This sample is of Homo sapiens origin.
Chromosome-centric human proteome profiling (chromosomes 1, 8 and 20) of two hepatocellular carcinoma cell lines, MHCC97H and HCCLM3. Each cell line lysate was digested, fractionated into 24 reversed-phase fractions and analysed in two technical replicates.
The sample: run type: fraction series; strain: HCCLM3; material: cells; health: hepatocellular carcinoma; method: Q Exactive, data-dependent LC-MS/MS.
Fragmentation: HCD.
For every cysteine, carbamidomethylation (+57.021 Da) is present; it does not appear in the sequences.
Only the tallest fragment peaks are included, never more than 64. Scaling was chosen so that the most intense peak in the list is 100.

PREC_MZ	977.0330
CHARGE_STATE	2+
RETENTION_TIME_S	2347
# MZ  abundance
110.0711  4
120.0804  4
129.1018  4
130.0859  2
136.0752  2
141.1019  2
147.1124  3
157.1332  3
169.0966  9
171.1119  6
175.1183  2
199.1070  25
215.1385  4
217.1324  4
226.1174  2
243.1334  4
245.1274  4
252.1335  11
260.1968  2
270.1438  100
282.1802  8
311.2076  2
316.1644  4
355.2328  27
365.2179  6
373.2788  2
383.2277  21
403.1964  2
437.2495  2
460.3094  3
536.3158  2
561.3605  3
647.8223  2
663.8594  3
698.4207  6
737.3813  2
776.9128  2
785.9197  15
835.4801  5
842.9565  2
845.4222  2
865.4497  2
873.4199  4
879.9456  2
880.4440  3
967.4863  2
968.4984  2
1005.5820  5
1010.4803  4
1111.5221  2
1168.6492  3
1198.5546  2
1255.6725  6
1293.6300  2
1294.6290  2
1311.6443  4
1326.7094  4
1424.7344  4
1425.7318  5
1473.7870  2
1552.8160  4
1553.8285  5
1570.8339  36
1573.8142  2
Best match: TPAIPFASYGLHHTSLLK, probability 0.99
Elemental formula: C92H141N23O24
Calculated mass: 1952.0520 Da
Mass error: -0.3 ppm
Matched intensity: 83%
Bonds covered: 15 of 17
Taxon: Homo sapiens
Neutral mass: 1952.051 Da
Fragment assignments:
  270.14 b3+
  1570.83 y14+
  355.23 a4+
  199.11 b2+
  383.23 b4+
  785.92 y14++
  252.13 b3-H2O+
  169.10 int PA
  282.18 int PAI
  698.42 y6+
  365.22 b4-H2O+
  171.11 a2+
  1255.67 y11+
  835.48 y7+
  1553.83 y14-NH3+
  1005.58 y9+
  1552.82 y14-H2O+
  316.16 int PFA
  245.13 int PF
  1326.71 y12+
  120.08 imm. F
  217.13 int PF-CO
  110.07 imm. H
  129.10 y1-H2O+
  1168.65 y10+
  561.36 y5+
  147.11 y1+
  663.86 y12++
  460.31 y4+
  1473.79 y13+
  260.20 y2+
  141.10 int PA-CO
  403.20 int PFAS
  136.08 imm. Y
  776.91 y14-H2O++
  130.09 y1-NH3+
  373.28 y3+